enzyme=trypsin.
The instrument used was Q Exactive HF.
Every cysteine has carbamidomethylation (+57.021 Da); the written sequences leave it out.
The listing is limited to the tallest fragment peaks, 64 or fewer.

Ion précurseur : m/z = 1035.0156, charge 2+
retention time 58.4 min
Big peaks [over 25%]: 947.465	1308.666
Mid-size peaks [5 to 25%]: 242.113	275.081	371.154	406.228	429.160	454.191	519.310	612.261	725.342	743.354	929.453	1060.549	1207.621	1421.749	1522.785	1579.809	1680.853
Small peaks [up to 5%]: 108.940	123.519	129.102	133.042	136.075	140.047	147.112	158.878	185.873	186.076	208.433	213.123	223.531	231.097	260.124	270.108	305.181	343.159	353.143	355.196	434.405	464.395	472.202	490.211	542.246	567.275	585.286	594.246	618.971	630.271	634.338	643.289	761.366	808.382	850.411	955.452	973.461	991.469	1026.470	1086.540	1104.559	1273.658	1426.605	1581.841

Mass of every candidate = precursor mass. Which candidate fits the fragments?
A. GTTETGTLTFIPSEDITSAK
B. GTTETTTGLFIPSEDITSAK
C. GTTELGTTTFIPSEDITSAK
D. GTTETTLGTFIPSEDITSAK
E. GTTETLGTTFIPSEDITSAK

Result: A, GTTETGTLTFIPSEDITSAK. Matched fragment ions of the b and y series: 17 for A, 13 for B, 13 for C, 15 for D and 15 for E.

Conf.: confident, 99%
Assigned peaks: y1 = 147.112, y3 = 305.181, y4 = 406.228, y5 = 519.310, y6 = 634.338, y8 = 850.411, y9 = 947.465, y10 = 1060.549, y11 = 1207.621, y12 = 1308.666, y13 = 1421.749, y14 = 1522.785, y15 = 1579.809, y16 = 1680.853, b3 = 260.124, b5 = 490.211, b8 = 761.366, y1-H2O = 129.102, y9-H2O = 929.453, b3-H2O = 242.113, b4-H2O = 371.154, b5-H2O = 472.202, b7-H2O = 630.271, b8-H2O = 743.354, b10-H2O = 991.469, b11-H2O = 1104.559, TE internal = 231.097, PSED internal = 429.160, PSEDI internal = 542.246, PSEDIT internal = 643.289